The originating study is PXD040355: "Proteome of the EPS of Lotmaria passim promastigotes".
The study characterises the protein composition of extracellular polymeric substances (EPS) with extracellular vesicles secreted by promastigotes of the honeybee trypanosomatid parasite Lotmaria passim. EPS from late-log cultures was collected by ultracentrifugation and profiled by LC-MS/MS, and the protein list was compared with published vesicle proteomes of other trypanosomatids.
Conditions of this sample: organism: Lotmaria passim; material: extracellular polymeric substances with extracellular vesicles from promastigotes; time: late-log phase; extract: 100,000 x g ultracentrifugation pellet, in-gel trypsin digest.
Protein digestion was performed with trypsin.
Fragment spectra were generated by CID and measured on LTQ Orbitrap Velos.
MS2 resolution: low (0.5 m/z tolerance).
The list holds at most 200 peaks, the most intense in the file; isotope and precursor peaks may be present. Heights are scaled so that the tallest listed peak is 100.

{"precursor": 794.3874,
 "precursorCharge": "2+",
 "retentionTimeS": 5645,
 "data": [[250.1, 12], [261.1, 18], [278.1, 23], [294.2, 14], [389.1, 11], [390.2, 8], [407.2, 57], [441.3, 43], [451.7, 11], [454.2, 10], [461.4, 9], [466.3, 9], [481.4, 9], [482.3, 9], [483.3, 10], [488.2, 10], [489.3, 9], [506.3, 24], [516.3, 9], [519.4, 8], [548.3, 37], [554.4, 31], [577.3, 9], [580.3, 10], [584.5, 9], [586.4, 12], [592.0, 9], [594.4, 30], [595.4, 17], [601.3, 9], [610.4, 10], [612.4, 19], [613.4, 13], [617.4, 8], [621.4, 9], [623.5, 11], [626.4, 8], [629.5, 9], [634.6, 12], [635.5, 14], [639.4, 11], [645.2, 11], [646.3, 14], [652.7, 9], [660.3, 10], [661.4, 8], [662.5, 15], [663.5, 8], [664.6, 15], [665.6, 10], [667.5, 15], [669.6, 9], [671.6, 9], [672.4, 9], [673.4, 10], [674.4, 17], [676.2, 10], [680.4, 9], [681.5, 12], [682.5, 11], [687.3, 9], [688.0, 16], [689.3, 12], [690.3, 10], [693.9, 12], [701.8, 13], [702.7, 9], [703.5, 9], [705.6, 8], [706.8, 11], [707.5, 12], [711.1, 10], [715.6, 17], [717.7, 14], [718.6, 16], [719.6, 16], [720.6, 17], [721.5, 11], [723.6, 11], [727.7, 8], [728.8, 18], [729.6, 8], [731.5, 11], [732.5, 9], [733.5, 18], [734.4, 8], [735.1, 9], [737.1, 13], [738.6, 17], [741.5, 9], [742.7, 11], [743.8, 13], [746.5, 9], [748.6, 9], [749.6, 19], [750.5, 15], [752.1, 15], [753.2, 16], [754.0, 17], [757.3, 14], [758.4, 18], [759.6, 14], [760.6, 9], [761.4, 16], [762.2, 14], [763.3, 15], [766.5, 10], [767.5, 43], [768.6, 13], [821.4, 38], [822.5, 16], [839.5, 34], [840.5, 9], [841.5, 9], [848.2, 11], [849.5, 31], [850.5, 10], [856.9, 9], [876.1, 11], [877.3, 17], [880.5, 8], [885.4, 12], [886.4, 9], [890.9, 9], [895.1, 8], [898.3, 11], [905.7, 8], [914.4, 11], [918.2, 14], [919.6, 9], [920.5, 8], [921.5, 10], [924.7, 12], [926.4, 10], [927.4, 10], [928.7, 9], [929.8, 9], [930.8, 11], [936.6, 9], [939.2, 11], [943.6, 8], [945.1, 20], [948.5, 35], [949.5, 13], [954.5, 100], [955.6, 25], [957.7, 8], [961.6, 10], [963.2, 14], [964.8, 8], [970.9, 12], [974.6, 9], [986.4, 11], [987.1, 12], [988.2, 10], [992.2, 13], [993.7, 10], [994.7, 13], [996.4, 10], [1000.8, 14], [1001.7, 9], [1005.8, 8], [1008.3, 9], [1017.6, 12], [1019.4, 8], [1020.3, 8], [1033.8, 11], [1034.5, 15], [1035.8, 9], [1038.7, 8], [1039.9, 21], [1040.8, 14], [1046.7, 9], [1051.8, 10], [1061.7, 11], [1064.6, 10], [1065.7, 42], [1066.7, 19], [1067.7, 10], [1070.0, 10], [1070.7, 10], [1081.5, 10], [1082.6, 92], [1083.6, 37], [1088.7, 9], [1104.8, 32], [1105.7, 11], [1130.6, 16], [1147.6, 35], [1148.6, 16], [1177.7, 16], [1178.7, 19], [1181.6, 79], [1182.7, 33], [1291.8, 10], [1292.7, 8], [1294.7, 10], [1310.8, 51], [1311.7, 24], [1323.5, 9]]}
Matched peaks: 294.2: y2, 441.3: y3, 554.4: y4, 667.5: y5, 839.5: y7, 954.5: y8, 1082.6: y9, 1181.6: y10, 1310.8: y11, 278.1: b2, 407.2: b3, 506.3: b4, 1034.5: b9, 1147.6: b10, 840.5: y7+i, 955.6: y8+i, 1083.6: y9+i, 1148.6: b10+i, 1182.7: y10+i, 1311.7: y11+i
Peptide: NYEVQDGDIIFFK
Certainty: 99%
Elemental formula: C74H106N16O23
Theoretical neutral mass: 1586.7617 Da
Precursor error: -0.9 ppm
Explained intensity: 25%
Precursor neutral mass: 1586.760 Da
Residues whose order the peaks leave open: N1-Y2, G7-D8, F12-K13